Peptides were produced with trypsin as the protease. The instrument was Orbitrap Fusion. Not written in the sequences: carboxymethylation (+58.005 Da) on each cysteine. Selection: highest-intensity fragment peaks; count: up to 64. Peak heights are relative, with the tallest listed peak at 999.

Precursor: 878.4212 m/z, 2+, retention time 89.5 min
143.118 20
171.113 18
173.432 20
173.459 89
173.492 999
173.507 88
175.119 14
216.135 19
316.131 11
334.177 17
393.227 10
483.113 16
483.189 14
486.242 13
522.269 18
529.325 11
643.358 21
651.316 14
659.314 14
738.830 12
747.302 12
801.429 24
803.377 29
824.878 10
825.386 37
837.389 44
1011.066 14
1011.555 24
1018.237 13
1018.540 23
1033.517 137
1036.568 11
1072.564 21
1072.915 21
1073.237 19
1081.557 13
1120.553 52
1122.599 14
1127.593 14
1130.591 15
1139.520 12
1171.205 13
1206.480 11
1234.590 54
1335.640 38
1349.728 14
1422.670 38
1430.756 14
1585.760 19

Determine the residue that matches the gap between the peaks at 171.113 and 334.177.
With a residue mass of 163.063, tyrosine (Y) matches the gap of 163.064.

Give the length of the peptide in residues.
Peptide length = 15 residues.

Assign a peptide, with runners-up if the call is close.
AVYSTNSPVWEEAFR
Estimated confidence: firm

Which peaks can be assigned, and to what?
1033.517 -> y(8), 1234.590 -> b(11), 1120.553 -> y(9), 837.389 -> y(6), 1335.640 -> y(11), 1422.670 -> y(12), 143.118 -> a(2), 171.113 -> b(2), 522.269 -> y(4), 334.177 -> b(3), 659.314 -> y(11)-H2O++, 651.316 -> y(5), 175.119 -> y(1), 393.227 -> y(3)

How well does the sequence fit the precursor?
Calculated m/z 878.4205 implies an error of +0.8 ppm.

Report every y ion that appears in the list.
y1, y3, y4, y5, y6, y8, y9, y11 and y12.

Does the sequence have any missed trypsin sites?
It has none.